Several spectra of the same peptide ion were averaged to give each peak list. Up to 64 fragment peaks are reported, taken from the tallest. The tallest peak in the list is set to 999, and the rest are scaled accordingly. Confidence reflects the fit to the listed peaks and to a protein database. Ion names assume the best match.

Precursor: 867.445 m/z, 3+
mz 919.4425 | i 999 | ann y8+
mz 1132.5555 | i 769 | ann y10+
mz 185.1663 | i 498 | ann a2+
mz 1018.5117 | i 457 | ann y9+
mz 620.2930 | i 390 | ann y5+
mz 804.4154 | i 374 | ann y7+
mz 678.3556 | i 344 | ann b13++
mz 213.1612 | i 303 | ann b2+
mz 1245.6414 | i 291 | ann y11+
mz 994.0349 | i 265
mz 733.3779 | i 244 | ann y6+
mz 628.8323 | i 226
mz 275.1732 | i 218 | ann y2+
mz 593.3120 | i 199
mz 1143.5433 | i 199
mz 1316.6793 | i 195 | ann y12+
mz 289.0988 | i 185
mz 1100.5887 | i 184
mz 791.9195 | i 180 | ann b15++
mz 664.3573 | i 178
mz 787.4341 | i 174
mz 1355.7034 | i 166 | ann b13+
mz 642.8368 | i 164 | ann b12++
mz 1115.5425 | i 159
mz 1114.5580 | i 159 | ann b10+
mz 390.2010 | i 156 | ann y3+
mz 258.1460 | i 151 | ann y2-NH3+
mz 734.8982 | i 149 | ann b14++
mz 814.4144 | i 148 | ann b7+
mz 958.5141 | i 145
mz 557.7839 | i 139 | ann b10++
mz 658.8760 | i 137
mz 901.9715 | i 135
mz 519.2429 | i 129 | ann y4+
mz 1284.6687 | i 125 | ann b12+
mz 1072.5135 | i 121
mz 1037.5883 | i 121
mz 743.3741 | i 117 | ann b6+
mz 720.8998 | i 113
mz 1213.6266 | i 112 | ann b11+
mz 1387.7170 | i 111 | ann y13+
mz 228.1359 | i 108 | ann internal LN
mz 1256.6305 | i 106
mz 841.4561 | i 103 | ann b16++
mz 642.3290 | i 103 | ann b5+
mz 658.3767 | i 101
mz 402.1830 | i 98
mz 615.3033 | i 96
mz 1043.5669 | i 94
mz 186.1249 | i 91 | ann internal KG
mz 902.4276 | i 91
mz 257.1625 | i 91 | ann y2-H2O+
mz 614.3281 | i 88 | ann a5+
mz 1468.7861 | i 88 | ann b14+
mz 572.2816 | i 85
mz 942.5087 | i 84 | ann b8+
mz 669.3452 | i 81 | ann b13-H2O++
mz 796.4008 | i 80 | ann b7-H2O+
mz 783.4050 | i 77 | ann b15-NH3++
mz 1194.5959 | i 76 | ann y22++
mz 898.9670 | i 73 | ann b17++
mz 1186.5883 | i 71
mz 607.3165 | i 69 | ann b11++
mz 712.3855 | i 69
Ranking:
* LVYEHTAKGDVAALNVDALTEDQK: very strong
Intensity explained: 71%

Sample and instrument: The sample comes from Escherichia coli. Peptides were fragmented with HCD.